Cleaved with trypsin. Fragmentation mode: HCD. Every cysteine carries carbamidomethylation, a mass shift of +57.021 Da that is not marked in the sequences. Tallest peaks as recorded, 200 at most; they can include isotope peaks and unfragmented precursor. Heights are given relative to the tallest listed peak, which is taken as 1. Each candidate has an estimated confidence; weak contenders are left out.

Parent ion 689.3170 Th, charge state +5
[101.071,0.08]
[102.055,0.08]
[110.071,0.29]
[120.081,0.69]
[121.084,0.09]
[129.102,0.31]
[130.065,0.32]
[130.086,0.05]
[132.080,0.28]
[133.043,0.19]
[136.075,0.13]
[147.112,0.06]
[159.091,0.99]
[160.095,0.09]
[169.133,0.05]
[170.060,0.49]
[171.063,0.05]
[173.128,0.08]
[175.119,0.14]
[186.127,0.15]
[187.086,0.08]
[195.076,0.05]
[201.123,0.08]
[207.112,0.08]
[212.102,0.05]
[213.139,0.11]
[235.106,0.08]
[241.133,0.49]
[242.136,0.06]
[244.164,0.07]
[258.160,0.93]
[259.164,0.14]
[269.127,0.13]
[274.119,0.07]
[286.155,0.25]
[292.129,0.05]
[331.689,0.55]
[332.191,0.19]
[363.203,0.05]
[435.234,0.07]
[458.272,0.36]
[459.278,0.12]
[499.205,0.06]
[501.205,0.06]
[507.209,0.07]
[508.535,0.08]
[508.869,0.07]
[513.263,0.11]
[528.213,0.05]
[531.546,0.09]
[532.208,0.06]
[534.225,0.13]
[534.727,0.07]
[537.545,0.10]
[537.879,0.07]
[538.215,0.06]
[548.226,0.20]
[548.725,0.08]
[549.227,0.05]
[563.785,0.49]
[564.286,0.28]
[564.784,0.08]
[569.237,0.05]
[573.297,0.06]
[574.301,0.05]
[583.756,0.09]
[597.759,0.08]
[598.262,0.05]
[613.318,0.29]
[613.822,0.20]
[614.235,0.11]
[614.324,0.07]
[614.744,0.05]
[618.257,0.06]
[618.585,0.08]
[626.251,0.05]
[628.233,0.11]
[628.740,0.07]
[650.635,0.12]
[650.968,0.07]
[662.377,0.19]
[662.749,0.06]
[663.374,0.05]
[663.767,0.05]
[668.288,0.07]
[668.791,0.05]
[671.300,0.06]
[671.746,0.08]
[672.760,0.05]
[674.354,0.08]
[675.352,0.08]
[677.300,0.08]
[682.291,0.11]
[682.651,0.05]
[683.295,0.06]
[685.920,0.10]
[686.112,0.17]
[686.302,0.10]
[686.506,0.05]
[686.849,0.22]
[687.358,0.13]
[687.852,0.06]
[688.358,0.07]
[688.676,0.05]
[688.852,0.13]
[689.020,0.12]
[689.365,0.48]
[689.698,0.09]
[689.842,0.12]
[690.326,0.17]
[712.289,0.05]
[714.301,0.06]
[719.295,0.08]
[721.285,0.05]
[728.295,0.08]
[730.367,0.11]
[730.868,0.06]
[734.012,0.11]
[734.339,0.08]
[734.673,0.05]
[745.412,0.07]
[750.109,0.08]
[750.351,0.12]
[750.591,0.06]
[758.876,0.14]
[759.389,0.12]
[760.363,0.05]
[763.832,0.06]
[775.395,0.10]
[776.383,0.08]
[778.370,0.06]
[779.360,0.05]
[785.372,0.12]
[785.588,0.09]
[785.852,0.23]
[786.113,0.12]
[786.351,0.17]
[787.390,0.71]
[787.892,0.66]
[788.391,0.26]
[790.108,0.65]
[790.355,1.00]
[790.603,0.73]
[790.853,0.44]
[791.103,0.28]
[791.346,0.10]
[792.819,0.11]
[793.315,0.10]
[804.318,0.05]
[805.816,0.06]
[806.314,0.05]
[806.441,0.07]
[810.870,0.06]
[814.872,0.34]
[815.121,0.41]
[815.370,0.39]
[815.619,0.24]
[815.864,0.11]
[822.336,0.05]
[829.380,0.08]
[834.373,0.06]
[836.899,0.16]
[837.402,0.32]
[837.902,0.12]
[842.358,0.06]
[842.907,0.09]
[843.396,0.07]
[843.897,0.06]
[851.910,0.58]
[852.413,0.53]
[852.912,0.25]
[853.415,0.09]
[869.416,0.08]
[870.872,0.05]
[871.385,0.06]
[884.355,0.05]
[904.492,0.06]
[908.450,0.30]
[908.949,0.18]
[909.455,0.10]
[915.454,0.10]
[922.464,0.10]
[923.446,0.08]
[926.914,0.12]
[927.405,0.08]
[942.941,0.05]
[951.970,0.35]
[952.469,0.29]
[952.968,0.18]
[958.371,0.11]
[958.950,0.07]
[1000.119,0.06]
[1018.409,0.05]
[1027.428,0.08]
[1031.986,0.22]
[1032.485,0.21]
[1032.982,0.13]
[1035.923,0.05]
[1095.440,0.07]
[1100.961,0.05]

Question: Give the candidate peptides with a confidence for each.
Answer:
1. WVCTERPCPGHCSLEGGSFVTTFDARPYR: secure, 99%

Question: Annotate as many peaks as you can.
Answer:
y1	175.119
y3	435.234
y5	662.377
y5++	331.689
y8++	513.263
y9++	563.785
y10++	613.318
y11++	686.849
y12++	730.367
y13++	758.876
y14++	787.390
y15++	851.910
y16++	908.450
y17++	951.970
y18++	1031.986
y19+++	734.012
y21+++	785.372
b2	286.155
b14++	870.872
b18++	1035.923
y6-H2O	759.389
y15-H2O++	842.907
y15-NH3++	843.396
b11-NH3++	682.291
b13-NH3++	805.816
b19-NH3++	1100.961
a2	258.160
int. SL-CO	173.128
int. SL	201.123
int. SF-CO	207.112
int. SF	235.106
int. GSF-H2O	274.119
int. GSF	292.129
Imm-E	102.055
Imm-H	110.071
Imm-F	120.081
Imm-C(cam)	133.043
Imm-Y	136.075
Imm-W	159.091
Imm-F M+1	121.084
Imm-W M+1	160.095
a2 M+1	259.164
y5++ M+1	332.191
y9++ M+1	564.286
y9++ M+2	564.784
y10++ M+1	613.822
y10++ M+2	614.324
y5 M+1	663.374
y12++ M+1	730.868
y14++ M+1	787.892
y14++ M+2	788.391
b13-NH3++ M+1	806.314
y15-NH3++ M+1	843.897
y15++ M+1	852.413
y15++ M+2	852.912
y15++ M+3	853.415
y16++ M+1	908.949
y16++ M+2	909.455
y17++ M+1	952.469
y17++ M+2	952.968
y18++ M+1	1032.485
y18++ M+2	1032.982

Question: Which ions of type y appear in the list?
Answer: y1, y3, y5, y8, y9, y10, y11, y12, y13, y14, y15, y16, y17, y18, y19 and y21.